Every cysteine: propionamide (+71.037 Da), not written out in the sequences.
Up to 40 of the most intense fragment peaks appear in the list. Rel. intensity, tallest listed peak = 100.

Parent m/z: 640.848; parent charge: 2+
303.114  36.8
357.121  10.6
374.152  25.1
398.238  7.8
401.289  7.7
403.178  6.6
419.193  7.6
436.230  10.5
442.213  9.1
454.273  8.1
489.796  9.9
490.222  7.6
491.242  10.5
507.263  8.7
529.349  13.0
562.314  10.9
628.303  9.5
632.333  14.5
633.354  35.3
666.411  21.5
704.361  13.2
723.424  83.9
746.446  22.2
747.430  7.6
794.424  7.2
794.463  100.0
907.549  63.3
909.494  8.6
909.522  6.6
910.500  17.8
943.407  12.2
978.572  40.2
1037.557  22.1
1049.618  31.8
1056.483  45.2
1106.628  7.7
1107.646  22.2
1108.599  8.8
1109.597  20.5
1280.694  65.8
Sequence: CGAALAGHQLIR
Conf.: 99%
Mods: only the fixed ones
Molecular formula: C54H93N19O15S
Source protein: DNA-dependent protein kinase catalytic subunit (PRKDC, P78527)
Residues: 25-36
Residues the ladder does not order: L10-R12
Labelled peaks: b3 = 303.114; b4 = 374.152; y3 = 401.289; internal GHQL = 436.230; y8++ = 454.273; y9++ = 489.796; y4 = 529.349; prec-NH3++ = 632.333; y5 = 666.411; y6 = 723.424; y7 = 794.463; y8 = 907.549; y9 = 978.572; y10 = 1049.618; y11 = 1106.628; prec = 1280.694

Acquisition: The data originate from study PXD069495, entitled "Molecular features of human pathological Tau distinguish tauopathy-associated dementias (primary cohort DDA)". The sample comes from Homo sapiens. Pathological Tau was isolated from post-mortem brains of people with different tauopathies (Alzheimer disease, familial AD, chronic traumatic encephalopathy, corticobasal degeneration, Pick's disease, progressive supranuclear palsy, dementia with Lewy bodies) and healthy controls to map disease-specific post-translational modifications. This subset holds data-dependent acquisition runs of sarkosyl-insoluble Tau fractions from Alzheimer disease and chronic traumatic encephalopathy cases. Recorded for this sample: material: cerebral cortex; clinical group: chronic traumatic encephalopathy; extract: sarkosyl-insoluble fraction. Proteins were cut into peptides with trypsin. Acquired on timsTOF Pro.